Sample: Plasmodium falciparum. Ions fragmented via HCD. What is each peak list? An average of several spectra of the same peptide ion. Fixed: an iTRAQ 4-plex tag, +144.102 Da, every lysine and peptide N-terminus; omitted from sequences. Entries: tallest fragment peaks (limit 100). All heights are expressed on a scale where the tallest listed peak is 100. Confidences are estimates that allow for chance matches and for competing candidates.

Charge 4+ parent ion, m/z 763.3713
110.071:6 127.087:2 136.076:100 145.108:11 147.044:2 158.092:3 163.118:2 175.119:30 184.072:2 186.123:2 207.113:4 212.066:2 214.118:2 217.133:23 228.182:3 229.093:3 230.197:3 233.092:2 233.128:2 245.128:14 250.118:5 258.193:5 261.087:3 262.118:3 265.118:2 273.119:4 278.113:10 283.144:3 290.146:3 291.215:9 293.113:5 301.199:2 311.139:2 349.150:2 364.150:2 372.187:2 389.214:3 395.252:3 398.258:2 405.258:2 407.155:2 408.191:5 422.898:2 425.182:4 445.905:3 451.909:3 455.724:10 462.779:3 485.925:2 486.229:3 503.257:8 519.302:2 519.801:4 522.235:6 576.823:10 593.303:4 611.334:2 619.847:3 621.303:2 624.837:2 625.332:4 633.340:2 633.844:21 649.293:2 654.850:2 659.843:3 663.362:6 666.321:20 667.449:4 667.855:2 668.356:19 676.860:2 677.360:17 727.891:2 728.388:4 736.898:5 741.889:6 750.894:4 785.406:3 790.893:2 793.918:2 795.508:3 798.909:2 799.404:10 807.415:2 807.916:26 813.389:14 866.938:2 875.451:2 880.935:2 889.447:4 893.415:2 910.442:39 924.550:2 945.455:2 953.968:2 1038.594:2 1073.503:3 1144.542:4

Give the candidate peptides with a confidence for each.
IHKQENNNSFNYEAYPFYNVDR
Match probability: 99%

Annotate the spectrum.
immonium H (110.07) | immonium Y (136.08) | tag ion (145.11) | y1-NH3 (158.09) | y1 (175.12) | int NV-CO (186.12) | int NV (214.12) | int PF-CO (217.13) | int NN (229.09) | a1 (230.20) | int PF (245.13) | int NY-CO (250.12) | b1 (258.19) | int FN (262.12) | int YE-CO (265.12) | y2-NH3 (273.12) | int NY (278.11) | int FY-CO (283.14) | y2 (290.15) | int YE (293.11) | int FY (311.14) | int NSF (349.15) | int YEA (364.15) | y3-NH3 (372.19) | y3 (389.21) | b2 (395.25) | b4(2+) (398.26) | int NYE (407.16) | int YPF (408.19) | b8(3+) (422.90) | int FNY (425.18) | b9(3+) (451.91) | y7(2+) (455.72) | b5(2+) (462.78) | y4-NH3 (486.23) | y4 (503.26) | b6(2+) (519.80) | int PFYN (522.24) | b7(2+) (576.82) | b12(3+) (593.30) | int PFYNV (621.30) | b8-H2O(2+) (624.84) | b8-NH3(2+) (625.33) | b8(2+) (633.84) | y5-NH3 (649.29) | y5 (666.32) | b3 (667.45) | b9-H2O(2+) (668.36) | b9(2+) (677.36) | b10-H2O(2+) (741.89) | b10(2+) (750.89) | b4 (795.51) | b11-H2O(2+) (798.91) | b11-NH3(2+) (799.40) | b11(2+) (807.92) | y6 (813.39) | b12-NH3(2+) (880.94) | b12(2+) (889.45) | y7-NH3 (893.42) | y7 (910.44) | b5 (924.55) | b13-NH3(2+) (945.46) | b13(2+) (953.97) | b6 (1038.59) | y8 (1073.50) | y9 (1144.54)

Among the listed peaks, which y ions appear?
y1, y2, y3, y4, y5, y6, y7, y8 and y9.

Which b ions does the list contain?
b1, b2, b3, b4, b5, b6, b7, b8, b9, b10, b11, b12 and b13.